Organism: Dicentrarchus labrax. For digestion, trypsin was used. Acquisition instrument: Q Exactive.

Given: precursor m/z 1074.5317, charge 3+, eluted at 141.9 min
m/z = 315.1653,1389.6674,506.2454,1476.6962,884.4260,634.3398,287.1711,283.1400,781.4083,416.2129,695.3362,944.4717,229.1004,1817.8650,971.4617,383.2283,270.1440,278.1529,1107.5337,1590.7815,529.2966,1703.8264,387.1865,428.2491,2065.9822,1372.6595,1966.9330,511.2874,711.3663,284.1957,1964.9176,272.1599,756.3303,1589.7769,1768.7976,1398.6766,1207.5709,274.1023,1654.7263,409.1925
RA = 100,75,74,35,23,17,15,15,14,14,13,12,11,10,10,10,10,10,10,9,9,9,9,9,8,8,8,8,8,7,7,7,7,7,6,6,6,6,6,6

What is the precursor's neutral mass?
3220.573 Da, the result of (m/z minus 1.00728) times 3.

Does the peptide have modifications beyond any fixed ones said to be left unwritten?
No reportable modification.

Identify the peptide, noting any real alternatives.
SNLLTQDTGLLTFNNLSPGQYYFKPMMK
ID confidence: 0.90

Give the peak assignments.
int PM = 229.1004; int TGL = 272.1599; int DTG = 274.1023; y2 = 278.1529; int PGQ = 283.1400; int GLL = 284.1957; a3 = 287.1711; b3 = 315.1653; int DTGL = 387.1865; y3 = 409.1925; b4 = 428.2491; y4 = 506.2454; b5-H2O = 511.2874; b5 = 529.2966; y5 = 634.3398; y11^2+ = 695.3362; int PGQYYF = 756.3303; y6 = 781.4083; y7 = 944.4717; y8 = 1107.5337; y11 = 1389.6674; y12 = 1476.6962; y13 = 1589.7769; y13 isotope = 1590.7815; y14 = 1703.8264; y15 = 1817.8650; y16 = 1964.9176; y17 = 2065.9822

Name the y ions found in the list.
y2, y3, y4, y5, y6, y7, y8, y11, y12, y13, y14, y15, y16 and y17.

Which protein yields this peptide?
Nodal modulator 1 (nomo, A0A8C4IBJ2), residues 903 to 930.

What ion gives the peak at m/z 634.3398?
m/z 634.3398 is y5: the last 5 residues (KPMMK), charge 1+.